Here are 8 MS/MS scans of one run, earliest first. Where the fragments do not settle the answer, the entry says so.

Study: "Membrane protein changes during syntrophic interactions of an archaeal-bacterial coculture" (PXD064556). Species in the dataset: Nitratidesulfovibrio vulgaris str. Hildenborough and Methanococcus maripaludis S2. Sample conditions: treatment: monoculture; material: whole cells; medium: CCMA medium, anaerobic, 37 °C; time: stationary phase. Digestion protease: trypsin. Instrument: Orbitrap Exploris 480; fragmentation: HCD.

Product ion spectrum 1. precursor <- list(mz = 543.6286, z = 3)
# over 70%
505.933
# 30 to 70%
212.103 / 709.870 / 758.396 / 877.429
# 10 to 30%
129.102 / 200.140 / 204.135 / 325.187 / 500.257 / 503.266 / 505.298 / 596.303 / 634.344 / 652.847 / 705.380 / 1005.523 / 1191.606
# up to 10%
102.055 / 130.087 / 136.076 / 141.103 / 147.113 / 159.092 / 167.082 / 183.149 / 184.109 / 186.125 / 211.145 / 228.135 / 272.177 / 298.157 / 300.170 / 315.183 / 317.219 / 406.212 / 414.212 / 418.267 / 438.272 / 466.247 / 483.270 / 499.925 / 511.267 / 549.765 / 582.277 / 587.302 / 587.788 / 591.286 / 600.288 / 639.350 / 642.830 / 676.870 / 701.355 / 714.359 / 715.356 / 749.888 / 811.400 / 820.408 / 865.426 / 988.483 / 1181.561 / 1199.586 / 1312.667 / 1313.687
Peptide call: IPNIWKGDAESTIGK [very high]
Calculated mass: 1627.8570 Da; Backbone bonds with an ion: 14 of 14; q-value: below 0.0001
Explained peaks: {"y14+++": 505.933, "y14++": 758.396, "y13++": 709.870, "y9": 877.429, "internal PN": 212.103, "y12++": 652.847, "y11++": 596.303, "y2": 204.135, "b3": 325.187, "y1-H2O": 129.102, "y10": 1005.523, "y11": 1191.606, "y5": 505.298, "y10++": 503.266, "y7": 705.380, "internal NI-CO": 200.140, "y6": 634.344, "internal PNIW": 511.267, "a2": 183.149, "y3": 317.219, "immonium W": 159.092, "y1": 147.113, "b2": 211.145, "y13-NH3++": 701.355, "internal WK": 315.183, "y2-H2O": 186.125, "internal PN-CO": 184.109, "internal NI": 228.135, "y8": 820.408, "b12": 1312.667, "y1-NH3": 130.087, "y14-NH3++": 749.888, "y11-NH3++": 587.788, "internal IW": 300.170, "y4": 418.267, "internal NIW": 414.212, "immonium E": 102.055, "internal IW-CO": 272.177, "b4": 438.272, "y11-H2O++": 587.302}

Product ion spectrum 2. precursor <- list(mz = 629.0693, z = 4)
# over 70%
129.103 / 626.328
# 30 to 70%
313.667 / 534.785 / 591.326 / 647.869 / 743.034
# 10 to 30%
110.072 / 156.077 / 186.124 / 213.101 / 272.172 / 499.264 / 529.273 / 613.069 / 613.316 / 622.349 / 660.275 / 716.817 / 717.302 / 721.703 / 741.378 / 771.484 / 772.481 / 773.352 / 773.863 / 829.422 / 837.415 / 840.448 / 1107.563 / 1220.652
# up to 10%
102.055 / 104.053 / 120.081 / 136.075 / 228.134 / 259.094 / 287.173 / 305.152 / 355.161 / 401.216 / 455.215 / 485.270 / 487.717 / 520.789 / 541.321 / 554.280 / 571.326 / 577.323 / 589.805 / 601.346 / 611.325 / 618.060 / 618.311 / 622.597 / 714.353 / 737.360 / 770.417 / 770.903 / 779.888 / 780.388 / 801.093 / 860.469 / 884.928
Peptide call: TGKPDEIVKILSEEEKDEM[+15.9949]IGH [high]
Calculated mass: 2512.2367 Da; Backbone bonds with an ion: 9 of 21; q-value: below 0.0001
Explained peaks: {"y19+++": 743.034, "y1": 156.077, "p-CH4SO++++ M+1": 613.316, "b7": 741.378, "p-CH4SO++++": 613.069, "immonium H": 110.072, "y12++": 716.817, "b8": 840.448, "y13++": 773.352, "y14++": 837.415, "y11++": 660.275, "y2": 213.101, "internal PDEIV": 554.280, "b10++": 541.321, "immonium E": 102.055, "b3": 287.173, "internal PDEI": 455.215, "y8++": 487.717, "b14++": 770.417, "immonium M": 104.053}
Another precursor seems to contribute: RKEDAIFHALLPGGSEHKLLMGIPQEPR, 5+, precursor 628.75. Ions: y2 272.172, y3 401.216, b4 529.273, y5 626.328, b7 860.469

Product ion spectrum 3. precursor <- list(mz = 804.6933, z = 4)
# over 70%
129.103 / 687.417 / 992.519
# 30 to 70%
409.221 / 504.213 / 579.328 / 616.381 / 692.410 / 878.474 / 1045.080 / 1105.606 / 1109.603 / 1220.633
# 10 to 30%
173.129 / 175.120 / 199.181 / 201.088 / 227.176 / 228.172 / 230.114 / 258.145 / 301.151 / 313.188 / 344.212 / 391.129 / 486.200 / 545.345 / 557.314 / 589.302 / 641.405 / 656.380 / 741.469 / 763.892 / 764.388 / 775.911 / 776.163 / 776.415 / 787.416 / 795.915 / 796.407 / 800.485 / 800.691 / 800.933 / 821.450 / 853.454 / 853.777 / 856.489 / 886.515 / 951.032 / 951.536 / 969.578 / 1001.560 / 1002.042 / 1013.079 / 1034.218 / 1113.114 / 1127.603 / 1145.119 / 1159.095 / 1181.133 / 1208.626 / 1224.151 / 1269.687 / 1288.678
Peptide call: VKTQAIQSAAESTEM[+15.9949]LLRIDDVIAAEKLR [very high]
Calculated mass: 3214.7231 Da; Backbone bonds with an ion: 16 of 28; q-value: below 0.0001
Explained peaks: {"y6": 687.417, "y5": 616.381, "y18++": 1045.080, "y19++": 1109.603, "b21++": 1159.095, "y20++": 1145.119, "b22++": 1208.626, "b8": 856.489, "y22++": 1224.151, "y17++": 1001.560, "y6++": 344.212, "y16++ M+1": 951.536, "b2": 228.172, "y1": 175.120, "b6": 641.405, "y15++": 886.515, "internal TQA": 301.151, "internal QAI": 313.188, "b11": 1127.603, "y16++": 951.032, "y4": 545.345, "internal SAA": 230.114, "y20-CH4SO++": 1113.114, "y21+++": 787.416, "y18-CH4SO++": 1013.079}
Another precursor seems to contribute: IGSMDINGELGISFR, 2+, precursor 804.91. Ions: b3 258.145, y3 409.221, b5 504.213, y5 579.328, y6 692.410, y7 821.450, y8 878.474, y9 992.519, y10 1105.606, y11 1220.633

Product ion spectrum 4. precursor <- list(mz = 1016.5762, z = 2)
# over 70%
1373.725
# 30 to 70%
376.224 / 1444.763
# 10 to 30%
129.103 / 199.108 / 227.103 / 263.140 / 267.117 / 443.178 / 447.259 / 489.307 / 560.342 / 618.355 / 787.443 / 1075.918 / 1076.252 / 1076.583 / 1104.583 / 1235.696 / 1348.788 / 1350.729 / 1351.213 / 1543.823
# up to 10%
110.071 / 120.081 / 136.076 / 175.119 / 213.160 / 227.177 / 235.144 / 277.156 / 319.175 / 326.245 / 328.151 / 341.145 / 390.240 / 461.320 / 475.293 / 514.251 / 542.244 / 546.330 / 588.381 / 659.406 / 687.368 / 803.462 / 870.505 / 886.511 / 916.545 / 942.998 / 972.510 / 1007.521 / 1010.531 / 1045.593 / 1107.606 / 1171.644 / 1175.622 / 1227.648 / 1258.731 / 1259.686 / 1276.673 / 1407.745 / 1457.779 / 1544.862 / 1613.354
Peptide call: VYLLVAPTASMVGAVQISGR [very high]
Calculated mass: 2031.1187 Da; Backbone bonds with an ion: 12 of 19; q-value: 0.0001
Explained peaks: {"y15": 1444.763, "b3": 376.224, "b4": 489.307, "b2": 263.140, "y16": 1543.823, "internal PT": 199.108, "y11": 1104.583, "y8": 787.443, "immonium Y": 136.076, "b6": 659.406, "internal YLL": 390.240, "y9": 886.511, "b5": 588.381, "y14++": 687.368, "y12": 1175.622, "internal LLV": 326.245, "internal LV": 213.160, "y1": 175.119, "a2": 235.144, "y13": 1276.673, "y3": 319.175, "internal LL": 227.177, "internal YL": 277.156}

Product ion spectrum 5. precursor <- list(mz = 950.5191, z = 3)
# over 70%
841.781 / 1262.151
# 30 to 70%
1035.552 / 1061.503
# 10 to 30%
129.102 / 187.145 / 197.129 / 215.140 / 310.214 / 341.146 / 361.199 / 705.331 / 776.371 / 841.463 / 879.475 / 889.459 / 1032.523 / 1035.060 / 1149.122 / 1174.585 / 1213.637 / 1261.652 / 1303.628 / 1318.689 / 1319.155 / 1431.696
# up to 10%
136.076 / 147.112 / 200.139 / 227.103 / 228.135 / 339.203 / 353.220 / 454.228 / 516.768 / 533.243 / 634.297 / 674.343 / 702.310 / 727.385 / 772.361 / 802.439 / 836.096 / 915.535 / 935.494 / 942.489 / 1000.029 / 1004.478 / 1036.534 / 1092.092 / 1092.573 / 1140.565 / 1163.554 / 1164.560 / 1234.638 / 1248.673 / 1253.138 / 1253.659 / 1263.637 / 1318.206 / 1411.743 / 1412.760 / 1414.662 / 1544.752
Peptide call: ITLPENIAETVEKYGYIIKEQGNVK [high]
Calculated mass: 2848.5222 Da; Backbone bonds with an ion: 9 of 24; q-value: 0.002
Explained peaks: {"y22++": 1261.652, "b2-H2O": 197.129, "b2": 215.140, "y1-H2O": 129.102, "b3-H2O": 310.214, "y18++": 1035.060, "a2": 187.145, "y7": 802.439, "y6": 674.343, "y8": 915.535, "immonium Y": 136.076, "y11": 1248.673, "y1": 147.112, "y22-NH3++": 1253.138, "y12": 1411.743, "y23++": 1318.206}
Another precursor seems to contribute: LGVSIQELGDIAATGDWR, 2+, precursor 950.98. Ions: y2 361.199, y4 533.243, y6 705.331, y7 776.371, y9 1004.478, y10 1061.503, y11 1174.585, y12 1303.628

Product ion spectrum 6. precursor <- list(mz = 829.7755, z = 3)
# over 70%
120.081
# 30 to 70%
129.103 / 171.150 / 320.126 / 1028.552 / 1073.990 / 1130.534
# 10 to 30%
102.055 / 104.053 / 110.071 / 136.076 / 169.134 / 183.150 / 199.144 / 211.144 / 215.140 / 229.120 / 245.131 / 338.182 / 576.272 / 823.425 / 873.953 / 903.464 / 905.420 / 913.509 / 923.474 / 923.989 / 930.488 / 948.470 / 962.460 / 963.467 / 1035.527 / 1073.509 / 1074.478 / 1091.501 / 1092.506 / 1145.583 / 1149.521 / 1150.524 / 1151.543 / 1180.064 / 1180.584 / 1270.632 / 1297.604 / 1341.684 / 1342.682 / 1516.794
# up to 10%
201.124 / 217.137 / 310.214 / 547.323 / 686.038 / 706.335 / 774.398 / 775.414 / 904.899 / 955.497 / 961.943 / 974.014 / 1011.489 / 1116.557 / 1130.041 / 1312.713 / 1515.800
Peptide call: DGFIPIVTGFVAGTEEGHITTLGR [low]
Explained peaks: {"immonium F": 120.081, "b3": 320.126, "immonium E": 102.055, "immonium H": 110.071, "y13 M+1": 1342.682, "y13": 1341.684, "y12": 1270.632, "y5": 547.323}

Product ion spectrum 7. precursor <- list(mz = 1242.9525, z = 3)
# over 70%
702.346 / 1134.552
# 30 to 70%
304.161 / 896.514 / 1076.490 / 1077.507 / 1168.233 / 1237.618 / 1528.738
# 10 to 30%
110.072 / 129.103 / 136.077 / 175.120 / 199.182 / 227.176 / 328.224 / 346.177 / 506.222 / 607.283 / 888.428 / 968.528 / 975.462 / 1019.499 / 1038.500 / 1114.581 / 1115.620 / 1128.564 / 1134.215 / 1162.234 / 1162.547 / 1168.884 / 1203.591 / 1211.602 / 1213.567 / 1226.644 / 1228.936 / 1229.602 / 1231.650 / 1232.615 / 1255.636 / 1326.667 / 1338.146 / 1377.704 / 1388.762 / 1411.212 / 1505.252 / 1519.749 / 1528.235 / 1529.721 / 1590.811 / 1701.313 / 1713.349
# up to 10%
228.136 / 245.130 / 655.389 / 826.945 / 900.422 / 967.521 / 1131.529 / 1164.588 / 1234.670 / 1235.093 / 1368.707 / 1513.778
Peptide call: LLTPFTPHFAEIVGEIYEIDDLHTSWPVSDER [high]
Calculated mass: 3725.8253 Da; Backbone bonds with an ion: 12 of 31; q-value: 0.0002
Explained peaks: {"y6": 702.346, "y2": 304.161, "y9": 1076.490, "y8": 975.462, "b2": 227.176, "y11": 1326.667, "y10": 1213.567, "internal TPF": 346.177, "b3": 328.224, "y10++": 607.283, "a2": 199.182, "y1": 175.120, "immonium H": 110.072, "y7": 888.428, "y4": 506.222, "b25-H2O++": 1411.212, "immonium Y": 136.077, "b15++": 826.945, "b6-H2O": 655.389}

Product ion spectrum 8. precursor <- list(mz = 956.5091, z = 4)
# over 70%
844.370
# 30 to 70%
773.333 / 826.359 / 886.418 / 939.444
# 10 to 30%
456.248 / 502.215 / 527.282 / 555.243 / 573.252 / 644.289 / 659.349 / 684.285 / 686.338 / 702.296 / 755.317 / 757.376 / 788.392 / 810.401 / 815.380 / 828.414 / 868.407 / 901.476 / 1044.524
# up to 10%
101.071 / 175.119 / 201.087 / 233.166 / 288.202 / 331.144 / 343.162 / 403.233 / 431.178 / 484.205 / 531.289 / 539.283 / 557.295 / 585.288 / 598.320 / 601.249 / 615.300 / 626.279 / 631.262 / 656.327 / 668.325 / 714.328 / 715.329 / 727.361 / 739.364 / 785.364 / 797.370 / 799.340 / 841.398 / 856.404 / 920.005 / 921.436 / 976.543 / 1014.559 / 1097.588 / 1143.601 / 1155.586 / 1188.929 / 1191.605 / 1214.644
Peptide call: MAQPVSM[+15.9949]IINKPLITANIGDSVAEVAEILEQQDIR [high]
Calculated mass: 3821.9907 Da; Backbone bonds with an ion: 13 of 34; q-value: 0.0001
Explained peaks: {"y6": 788.392, "y7": 901.476, "y5": 659.349, "y10": 1214.644, "y9": 1143.601, "b3": 331.144, "y8": 1014.559, "y2": 288.202, "y4": 531.289, "immonium Q": 101.071, "b17++": 920.005, "y1": 175.119, "b8-H2O": 856.404, "y3": 403.233, "b18++": 976.543}